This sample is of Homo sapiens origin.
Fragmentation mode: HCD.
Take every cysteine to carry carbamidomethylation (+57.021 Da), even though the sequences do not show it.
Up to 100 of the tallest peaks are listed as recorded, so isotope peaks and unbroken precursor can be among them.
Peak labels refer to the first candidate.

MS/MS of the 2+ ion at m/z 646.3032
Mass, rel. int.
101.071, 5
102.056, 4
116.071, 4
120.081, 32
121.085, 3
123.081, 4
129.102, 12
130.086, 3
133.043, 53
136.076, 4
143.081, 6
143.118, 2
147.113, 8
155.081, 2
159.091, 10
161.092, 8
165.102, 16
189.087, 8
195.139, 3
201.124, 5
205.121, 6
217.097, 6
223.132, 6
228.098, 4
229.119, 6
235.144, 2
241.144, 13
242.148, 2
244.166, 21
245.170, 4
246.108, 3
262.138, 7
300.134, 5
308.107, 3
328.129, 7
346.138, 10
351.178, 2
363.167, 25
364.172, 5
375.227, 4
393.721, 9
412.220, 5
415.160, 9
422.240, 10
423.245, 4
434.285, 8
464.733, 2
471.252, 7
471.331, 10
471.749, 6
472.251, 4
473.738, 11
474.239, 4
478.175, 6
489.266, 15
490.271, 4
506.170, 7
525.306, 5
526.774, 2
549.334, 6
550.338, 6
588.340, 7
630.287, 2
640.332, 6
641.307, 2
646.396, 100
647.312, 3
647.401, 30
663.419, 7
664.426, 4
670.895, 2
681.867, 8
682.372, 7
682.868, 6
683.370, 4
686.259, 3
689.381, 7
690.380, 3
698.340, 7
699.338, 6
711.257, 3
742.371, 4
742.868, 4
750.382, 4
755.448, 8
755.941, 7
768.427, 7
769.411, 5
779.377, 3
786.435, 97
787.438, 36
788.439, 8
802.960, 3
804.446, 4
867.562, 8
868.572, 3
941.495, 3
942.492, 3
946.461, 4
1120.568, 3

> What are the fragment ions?
147.11 is y1 +K, 262.14 is y2 +D, 375.23 is y3 +L, 489.27 is y4 +N, 588.34 is y5 +V, 689.38 is y6 +T, 786.44 is y7 +P, 393.72 is y7^2+, 946.46 is y8 +C, 473.74 is y8^2+, 346.14 is b3 +(pyro)-QSF, 506.17 is b4 +C, 129.10 is y1-18, 130.09 is y1-17, 471.25 is y4-18, 768.43 is y7-18, 769.41 is y7-17, 464.73 is y8-18^2+, 328.13 is b3-18, 686.26 is b6-18, 478.18 is a4, 412.22 is int PTVN, 525.31 is int PTVNL, 640.33 is int PTVNLD, 101.07 is imm(Q), 120.08 is imm(F), 133.04 is imm(C(cam)), 121.09 is imm(F) M+1, 472.25 is y4-18 M+1, 474.24 is y8^2+ M+1, 490.27 is y4 M+1, 690.38 is y6 M+1, 787.44 is y7 M+1, 788.44 is y7 M+2

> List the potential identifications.
(pyro)-QSFCPTVNLDK, probability 0.99

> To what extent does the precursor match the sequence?
theoretical_mz=646.3030; error=+0.3 ppm.

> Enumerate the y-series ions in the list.
y1, y2, y3, y4, y5, y6, y7 and y8.